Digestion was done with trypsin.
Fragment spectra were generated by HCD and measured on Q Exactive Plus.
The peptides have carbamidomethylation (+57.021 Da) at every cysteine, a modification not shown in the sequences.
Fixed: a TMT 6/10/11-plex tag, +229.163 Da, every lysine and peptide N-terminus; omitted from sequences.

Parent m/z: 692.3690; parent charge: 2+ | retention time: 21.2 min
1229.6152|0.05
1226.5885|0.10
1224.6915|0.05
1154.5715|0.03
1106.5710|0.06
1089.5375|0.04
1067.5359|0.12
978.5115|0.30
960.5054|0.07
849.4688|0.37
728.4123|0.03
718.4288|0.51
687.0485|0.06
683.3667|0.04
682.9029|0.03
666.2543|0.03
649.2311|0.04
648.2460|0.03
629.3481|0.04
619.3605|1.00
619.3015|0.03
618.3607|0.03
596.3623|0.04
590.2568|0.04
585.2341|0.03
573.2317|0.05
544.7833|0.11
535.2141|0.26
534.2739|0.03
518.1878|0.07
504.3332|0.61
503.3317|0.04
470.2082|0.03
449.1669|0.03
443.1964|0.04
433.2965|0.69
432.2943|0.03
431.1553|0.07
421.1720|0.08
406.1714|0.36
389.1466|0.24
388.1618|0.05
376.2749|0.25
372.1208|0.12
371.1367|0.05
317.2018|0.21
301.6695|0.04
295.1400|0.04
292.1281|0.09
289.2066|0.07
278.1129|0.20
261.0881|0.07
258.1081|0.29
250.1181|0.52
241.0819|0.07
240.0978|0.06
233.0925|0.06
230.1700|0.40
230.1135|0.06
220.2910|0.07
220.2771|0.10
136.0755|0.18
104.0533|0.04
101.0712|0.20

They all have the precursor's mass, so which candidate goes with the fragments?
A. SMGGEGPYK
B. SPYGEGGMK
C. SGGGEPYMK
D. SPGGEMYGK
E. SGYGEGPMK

Choose D, SPGGEMYGK. Matches (b and y ions) = 4 for A, 4 for B, 4 for C, 6 for D and 4 for E.

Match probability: 0.90
Ion assignments: 104.05 is Imm-M, 136.08 is Imm-Y, 230.17 is whole tag, 289.21 is a1, 317.20 is b1, 376.27 is y1, 433.30 is y2, 534.27 is y8^2, 596.36 is y3, 683.37 is p-H2O^2, 1067.54 is y8